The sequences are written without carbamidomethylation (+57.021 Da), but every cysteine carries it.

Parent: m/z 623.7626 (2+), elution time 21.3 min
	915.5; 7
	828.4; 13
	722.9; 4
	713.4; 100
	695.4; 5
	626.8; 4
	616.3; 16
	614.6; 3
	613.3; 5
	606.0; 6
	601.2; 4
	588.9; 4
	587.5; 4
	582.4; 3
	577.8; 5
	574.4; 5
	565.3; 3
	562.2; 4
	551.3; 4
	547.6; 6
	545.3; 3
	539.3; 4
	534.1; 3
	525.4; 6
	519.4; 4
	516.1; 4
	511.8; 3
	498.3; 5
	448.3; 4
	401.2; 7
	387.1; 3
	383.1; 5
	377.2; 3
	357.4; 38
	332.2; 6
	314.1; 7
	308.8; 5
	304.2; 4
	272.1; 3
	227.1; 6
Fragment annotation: 713.4 [y7], 357.4 [y7(2+)], 616.3 [y6], 828.4 [y8], 915.5 [y9], 314.1 [b3-18], 401.2 [b4-18], 332.2 [b3], 227.1 [b2-18], 308.8 [y6(2+)], 695.4 [y7-18], 613.3 [b6-18], 304.2 [a3], 448.3 [y4], 519.4 [y5], 516.1 [b5-18], 272.1 [y2-18], 534.1 [b5], 377.2 [y3]
First choice: [Acetyl]-SDSSDPPAASDR - firm
Mods: acetylation on the N-terminus
Theoretical neutral mass: 1245.5109 Da
Bonds covered: 7 of 11

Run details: Cell pellet bead-beaten in RIPA buffer; proteins separated on 3-8% Tris-acetate gel, silver-stained, sliced by size range, reduced, alkylated, trypsin-digested in gel; nanoLC-MS/MS on Orbitrap Fusion Lumos. Recorded for this sample: run type: fraction series; organism: Candidatus Nanohaloarchaeum antarcticus with Halorubrum lacusprofundi (enrichment co-culture); material: cells (whole cell protein extract); extract: SDS-PAGE gel slice, in-gel trypsin digest; fraction: gel slice 175-315 kDa. The protein sample was treated with trypsin for digestion. Instrument of acquisition: Orbitrap Fusion Lumos. Fragments were measured at unit resolution, so match them within 0.5 m/z.